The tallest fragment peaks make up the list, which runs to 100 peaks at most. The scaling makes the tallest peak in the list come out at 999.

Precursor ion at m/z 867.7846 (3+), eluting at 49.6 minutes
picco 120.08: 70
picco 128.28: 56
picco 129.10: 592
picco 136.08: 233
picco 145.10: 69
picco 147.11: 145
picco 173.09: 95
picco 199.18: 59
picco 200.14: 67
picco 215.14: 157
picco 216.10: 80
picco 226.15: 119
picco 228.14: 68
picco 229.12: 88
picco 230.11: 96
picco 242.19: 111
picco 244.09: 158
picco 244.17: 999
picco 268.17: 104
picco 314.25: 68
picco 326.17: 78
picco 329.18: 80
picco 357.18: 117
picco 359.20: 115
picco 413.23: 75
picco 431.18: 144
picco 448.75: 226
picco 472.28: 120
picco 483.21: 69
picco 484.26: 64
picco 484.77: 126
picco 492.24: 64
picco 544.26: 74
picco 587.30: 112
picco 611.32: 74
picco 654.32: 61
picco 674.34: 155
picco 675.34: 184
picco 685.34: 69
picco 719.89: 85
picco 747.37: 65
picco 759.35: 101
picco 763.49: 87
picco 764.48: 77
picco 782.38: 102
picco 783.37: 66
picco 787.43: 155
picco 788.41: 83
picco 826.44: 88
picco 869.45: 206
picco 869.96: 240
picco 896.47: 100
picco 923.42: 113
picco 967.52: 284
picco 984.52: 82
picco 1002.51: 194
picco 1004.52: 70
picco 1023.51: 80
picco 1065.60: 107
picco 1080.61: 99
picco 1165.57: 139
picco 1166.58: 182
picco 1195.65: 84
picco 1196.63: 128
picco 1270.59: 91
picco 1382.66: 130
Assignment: ATLKPEGQAALDQLYSQLSN(+0.98)LDPK, very high
Mods: deamidation on N20 | Formula: C114H185N29O40 | Theoretical neutral mass: 2600.3334 Da | Precursor mass error: -0.5 ppm | Cleavages seen: 14 of 23 | Protein match: Outer membrane protein A (ompA, P0A911) | Precursor neutral mass: 2600.332 Da | Residues whose order the peaks leave open: A1-T2, L3-Q8, D12-L14, S16-Q17
Marked peaks: y1-H2O 129.10, imm(Y) 136.08, a2 145.10, y1 147.11, b2 173.09, int(TL) 215.14, int(SQ) 216.10, y2-H2O 226.15, int(LD) 229.12, int(LK) 242.19, int(DQ) 244.09, y2 244.17, b3-H2O 268.17, int(LDP) 326.17, int(SQL) 329.18, int(LDQ) 357.18, y3 359.20, b8²⁺ 413.23, int(SN(+0.98)LD) 431.18, b9²⁺ 448.75, y4 472.28, b10²⁺ 484.26, y5 587.30, y6 674.34, y7 787.43, b10 967.52, y9 1002.51, b11 1080.61, y10 1165.57, y10 13C 1166.58

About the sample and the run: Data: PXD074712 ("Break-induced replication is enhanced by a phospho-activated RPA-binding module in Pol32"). Species in the dataset: Escherichia coli and Saccharomyces cerevisiae. Experimental condition: material: recombinant Trx-Pol32 RBM (aa 248-264) fusion protein expressed in E. coli; treatment: in vitro kinase reaction with TAP-tagged Cdc5. Digestion was done with trypsin. Fragmentation was carried out by HCD, with Orbitrap Exploris 480 as the instrument.